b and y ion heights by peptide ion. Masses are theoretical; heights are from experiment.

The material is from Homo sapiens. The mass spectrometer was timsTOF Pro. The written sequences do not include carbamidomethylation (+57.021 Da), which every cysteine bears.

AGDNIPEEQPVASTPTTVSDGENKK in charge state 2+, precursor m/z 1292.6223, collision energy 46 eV
389.2507	100	y3
471.2198	20	b5
575.3148	88	y5
777.3737	73	y7
826.3577	75	b8
954.4163	60	b9
1221.5746	75	b12
1533.7755	17	y15

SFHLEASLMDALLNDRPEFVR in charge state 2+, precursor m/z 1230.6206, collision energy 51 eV
614.2933	100	b5
647.3511	47	y5
685.3304	42	b6
803.4523	51	y6
1016.4870	53	b9
1131.5139	64	b10
1329.7274	19	y11

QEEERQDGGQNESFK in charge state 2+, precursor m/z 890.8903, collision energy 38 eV
294.1812	100	y2
381.2133	41	y3
510.2558	50	y4
516.1936	45	b4
624.2988	39	y5
672.2947	54	b5
752.3574	18	y6
866.4003	66	y8
915.3802	70	b7
1265.5869	61	y11
1400.5673	62	b12

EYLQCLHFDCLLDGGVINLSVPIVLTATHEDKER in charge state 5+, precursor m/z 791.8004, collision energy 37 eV
432.2565	30	y3
457.7200	47	y7²⁺
543.7623	55	y9²⁺
547.2834	62	y4
600.3044	100	y10²⁺
649.8386	51	y11²⁺
676.3260	80	y5
683.7814	50	b10²⁺
694.2865	28	b5
740.3234	13	b11²⁺
754.9070	13	y13²⁺
804.4412	29	y14²⁺
847.9572	96	y15²⁺
904.4993	54	y16²⁺
914.4326	53	y7
985.4697	93	y8
1411.7540	32	y12

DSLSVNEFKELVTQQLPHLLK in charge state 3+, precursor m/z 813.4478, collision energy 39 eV
316.1503	18	b3
373.2809	34	y3
403.1823	37	b4
502.2508	13	b5
510.3398	20	y4
539.3244	25	y9²⁺
575.2748	19	b10²⁺
588.8586	5	y10²⁺
607.3926	100	y5
616.2937	28	b6
631.8168	39	b11²⁺
645.4006	5	y11²⁺
681.3510	33	b12²⁺
720.4767	45	y6
731.8748	61	b13²⁺
745.3363	20	b7
773.9694	12	y13²⁺
795.9041	18	b14²⁺
847.5036	35	y14²⁺
848.5353	47	y7
859.9334	21	b15²⁺
892.4047	6	b8
912.0249	27	y15²⁺
916.4755	43	b16²⁺
969.0464	23	y16²⁺
976.5938	16	y8
1018.5806	64	y17²⁺
1020.4996	5	b9
1033.5312	27	b18²⁺
1062.0966	49	y18²⁺
1077.6415	57	y9
1090.0734	44	b19²⁺
1118.6387	19	y19²⁺
1149.5422	29	b10
1176.7100	10	y10
1262.6263	28	b11
1289.7939	13	y11
1361.6947	11	b12
1418.8365	11	y12

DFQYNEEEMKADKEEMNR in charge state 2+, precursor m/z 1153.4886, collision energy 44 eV
554.2245	100	b4
678.2875	48	y5
806.3825	48	y6
921.4095	42	y7
992.4466	12	y8

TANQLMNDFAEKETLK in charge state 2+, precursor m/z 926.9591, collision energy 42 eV
260.1969	27	y2
287.1350	9	b3
361.2445	51	y3
415.1936	100	b4
490.2871	40	y4
528.2776	37	b5
618.3821	23	y5
659.3181	20	b6
747.4247	46	y6
818.4618	33	y7
888.3880	9	b8
965.5302	25	y8
1106.4935	17	b10
1194.6001	18	y10
1325.6406	48	y11
1438.7246	44	y12

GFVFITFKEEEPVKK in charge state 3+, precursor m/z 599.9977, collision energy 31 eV
205.0972	25	b2
275.2078	48	y2
304.1656	31	b3
374.2762	62	y3
451.2340	43	b4
471.3289	54	y4
493.7795	52	y8²⁺
564.3181	28	b5
567.3137	69	y9²⁺
600.3715	7	y5
617.8375	100	y10²⁺
665.3657	37	b6
674.3796	64	y11²⁺
729.4141	36	y6
747.9138	67	y12²⁺
797.4480	36	y13²⁺
858.4567	35	y7
986.5517	6	y8
1133.6201	13	y9
1234.6677	17	y10
1347.7518	16	y11

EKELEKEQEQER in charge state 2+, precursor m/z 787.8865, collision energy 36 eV
432.2201	13	y3
561.2627	55	y4
689.3213	24	y5
757.4091	28	b6
818.3639	100	y6
946.4589	83	y7
1188.5854	46	y9
1317.6281	29	y10